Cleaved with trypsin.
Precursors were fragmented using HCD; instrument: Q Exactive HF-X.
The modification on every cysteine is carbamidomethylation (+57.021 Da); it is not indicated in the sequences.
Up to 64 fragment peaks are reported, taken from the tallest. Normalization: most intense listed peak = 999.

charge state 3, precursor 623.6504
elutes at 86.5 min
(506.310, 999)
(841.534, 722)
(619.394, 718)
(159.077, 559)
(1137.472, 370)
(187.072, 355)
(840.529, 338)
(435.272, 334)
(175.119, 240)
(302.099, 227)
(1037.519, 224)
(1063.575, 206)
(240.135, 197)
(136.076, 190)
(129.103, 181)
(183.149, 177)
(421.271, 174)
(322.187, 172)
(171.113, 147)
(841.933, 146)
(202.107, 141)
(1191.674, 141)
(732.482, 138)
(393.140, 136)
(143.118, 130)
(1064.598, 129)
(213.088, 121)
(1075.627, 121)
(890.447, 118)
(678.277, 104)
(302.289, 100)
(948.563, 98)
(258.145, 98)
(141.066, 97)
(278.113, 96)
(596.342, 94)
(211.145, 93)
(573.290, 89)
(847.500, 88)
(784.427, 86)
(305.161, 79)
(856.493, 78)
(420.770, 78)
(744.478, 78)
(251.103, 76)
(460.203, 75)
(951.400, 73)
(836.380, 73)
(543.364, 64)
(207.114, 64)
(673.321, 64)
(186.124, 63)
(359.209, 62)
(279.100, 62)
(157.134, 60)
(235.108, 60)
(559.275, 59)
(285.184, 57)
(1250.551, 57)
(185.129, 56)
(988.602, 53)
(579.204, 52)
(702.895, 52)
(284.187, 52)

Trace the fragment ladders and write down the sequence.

The precursor at m/z 623.6504, charge 3+, has a neutral mass of 1867.929 Da.

y ions, from the C-terminus, starting at water plus a proton (19.018):
y1 175.119: +156.101 = R
y2 322.187: +147.068 = F
y3 435.272: +113.085 = L/I
y4 506.310: +71.038 = A
y5 619.394: +113.084 = L/I
y6 732.482: +113.088 = L/I
y7 847.500: +115.018 = D
y8 948.563: +101.063 = T
y9 1063.575: +115.012 = D
y10 1191.674: +128.099 = K
What is left from the last y ion to MH+: 677.26 = an unresolved gap

b ladder, read from the N-terminal end, beginning with a proton (1.007):
b 187.072: +186.065 = a gap, perhaps W, or A + D, or E + G
b 302.099: +115.027 = D
b 579.204: +277.105 = a gap, perhaps N + Y
b 678.277: +99.073 = V
b 1137.472: +459.195 = an unresolved gap
b 1250.551: +113.079 = L/I

These steps get as far as {186.065}D{277.105}VKDTDLLALFR, leaving the gaps open. I and L are not distinguished.

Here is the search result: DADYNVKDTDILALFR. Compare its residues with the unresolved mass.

The gap of 186.065 is DA, calculated 186.064.
The gap of 277.105 is YN, calculated 277.106.
The peptide's calculated mass is 1867.932 Da.

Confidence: confident
Annotation: 175.119 y1, 322.187 y2, 435.272 y3, 506.310 y4, 619.394 y5, 732.482 y6, 847.500 y7, 948.563 y8, 1063.575 y9, 1191.674 y10, 596.342 y10^2+, 702.895 y12^2+, 784.427 y13^2+, 841.933 y14^2+, 187.072 b2, 302.099 b3, 579.204 b5, 678.277 b6, 1137.472 b10, 1250.551 b11, 305.161 y2-NH3, 673.321 b12-H2O^2+, 159.077 a2, 157.134 internal LA-CO, 185.129 internal LA, 251.103 internal DY-CO, 278.113 internal YN, 279.100 internal DY, 393.140 internal DYN, 460.203 internal KDTD, 136.076 imm. Y